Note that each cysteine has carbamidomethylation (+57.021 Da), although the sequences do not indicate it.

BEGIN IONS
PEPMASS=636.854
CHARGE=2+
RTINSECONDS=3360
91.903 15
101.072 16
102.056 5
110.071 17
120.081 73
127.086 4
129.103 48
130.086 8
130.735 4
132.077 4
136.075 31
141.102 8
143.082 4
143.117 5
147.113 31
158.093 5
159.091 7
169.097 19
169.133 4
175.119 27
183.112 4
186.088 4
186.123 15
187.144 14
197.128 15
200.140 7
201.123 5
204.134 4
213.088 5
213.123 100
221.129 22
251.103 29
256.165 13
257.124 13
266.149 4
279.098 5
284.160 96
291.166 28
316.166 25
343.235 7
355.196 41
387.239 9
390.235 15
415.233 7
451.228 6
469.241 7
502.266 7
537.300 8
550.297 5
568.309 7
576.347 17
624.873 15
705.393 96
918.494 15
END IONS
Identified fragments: 147.113 y1; 204.134 y2; 291.166 y3; 390.235 y4; 537.300 y5; 705.393 y7; 213.123 b2; 284.160 b3; 355.196 b4; 469.241 b5; 568.309 b6; 129.103 y1-H2O; 130.086 y1-NH3; 186.123 y2-H2O; 266.149 b3-H2O; 451.228 b5-H2O; 550.297 b6-H2O; 256.165 a3; 141.102 PA-CO internal; 143.082 AA internal; 158.093 AN-CO internal; 169.097 PA internal; 169.133 VP-CO internal; 186.088 AN internal; 197.128 VP internal; 257.124 AAN internal; 316.166 PAF internal; 415.233 VPAF internal; 502.266 PAFVS internal; 120.081 imm F
Putative peptide: (+27.99)-IAAANVPAFVSGK (confidence 90%)
Modified residues: formylation on the N-terminus
Calculated mass: 1271.6874 Da
Share of listed intensity explained: 71%
Cleavages seen: 10 of 12
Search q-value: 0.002
Order not shown by the fragments: I1-A2, P7-A8

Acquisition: The protease here was trypsin. How were the spectra acquired? On Q Exactive HF, using HCD.